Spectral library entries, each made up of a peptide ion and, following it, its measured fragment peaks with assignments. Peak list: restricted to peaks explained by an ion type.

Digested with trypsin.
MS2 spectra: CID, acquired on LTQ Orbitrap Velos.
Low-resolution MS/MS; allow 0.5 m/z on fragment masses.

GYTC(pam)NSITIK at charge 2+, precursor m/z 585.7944
322.18;3 <b3>
361.27;6 <y3>
466.95;3 <y8-H2O++>
474.41;1 <y4>
475.84;24 <y8++>
478.26;1 <b4-H2O>
561.47;3 <y5>
576.85;100 <p-H2O++>
675.47;5 <y6>
792.39;2 <b7-H2O>
793.41;2 <b7-NH3>
810.42;2 <b7>
849.51;9 <y7>
950.57;7 <y8>
1006.49;3 <b9-H2O>
1024.52;4 <b9>
Estimated confidence: secure, 99%

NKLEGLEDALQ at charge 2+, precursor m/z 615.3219
260.11;8 <y2>
356.22;7 <b3>
446.27;15 <y4>
467.42;7 <b4-H2O>
485.32;43 <b4>
486.34;10 <b4 isotope>
542.28;13 <b5>
557.25;6 <y5-H2O>
575.31;54 <y5>
576.42;7 <y5 isotope>
655.41;64 <b6>
656.40;14 <b6 isotope>
745.37;39 <y7>
746.46;8 <y7 isotope>
784.42;28 <b7>
785.48;14 <b7 isotope>
874.58;13 <y8>
899.53;9 <b8>
952.57;8 <b9-H2O>
970.42;28 <b9>
971.43;11 <b9 isotope>
987.52;20 <y9>
988.60;6 <y9 isotope>
1083.68;100 <b10>
1084.58;35 <b10 isotope>
Estimated confidence: secure, 99%